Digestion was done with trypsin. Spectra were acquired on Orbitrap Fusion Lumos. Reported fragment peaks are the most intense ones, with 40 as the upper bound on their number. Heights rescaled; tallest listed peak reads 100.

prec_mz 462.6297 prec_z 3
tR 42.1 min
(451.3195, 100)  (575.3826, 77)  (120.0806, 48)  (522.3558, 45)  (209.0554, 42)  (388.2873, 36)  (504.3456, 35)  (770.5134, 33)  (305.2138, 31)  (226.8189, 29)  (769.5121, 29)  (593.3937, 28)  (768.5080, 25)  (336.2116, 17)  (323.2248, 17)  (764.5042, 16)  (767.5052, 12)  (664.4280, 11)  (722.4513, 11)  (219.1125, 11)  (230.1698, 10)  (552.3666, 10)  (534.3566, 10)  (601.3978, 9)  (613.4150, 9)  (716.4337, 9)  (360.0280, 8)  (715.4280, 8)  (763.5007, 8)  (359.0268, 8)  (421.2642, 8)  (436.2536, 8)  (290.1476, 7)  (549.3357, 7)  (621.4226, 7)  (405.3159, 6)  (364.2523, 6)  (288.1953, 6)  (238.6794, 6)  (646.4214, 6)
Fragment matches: 451.3195 = y1 +K[+304.2071], 522.3558 = y2 +A, 593.3937 = y3 +A, 664.4280 = y4 +A, 504.3456 = b2 +K[+304.2071]A, 575.3826 = b3 +A, 288.1953 = b3++, 722.4513 = b4 +F, 646.4214 = y4-H2O, 405.3159 = a1, 219.1125 = int(AF), 290.1476 = int(AAF), 120.0806 = imm. F, 305.2138 = whole tag
First choice: K[+304.2071]AAFAAAK[+304.2071]
ID confidence: 90%
Also possible: n/a
PTMs: a TMTpro tag on K1 and a TMTpro tag on K8 | Formula: C52[13C]14H110N12[15N]4O15 | Intensity explained: 52% | Protein: Small ribosomal subunit protein bS6 (rpsF, Q6MRP3) | Protein positions: 134-141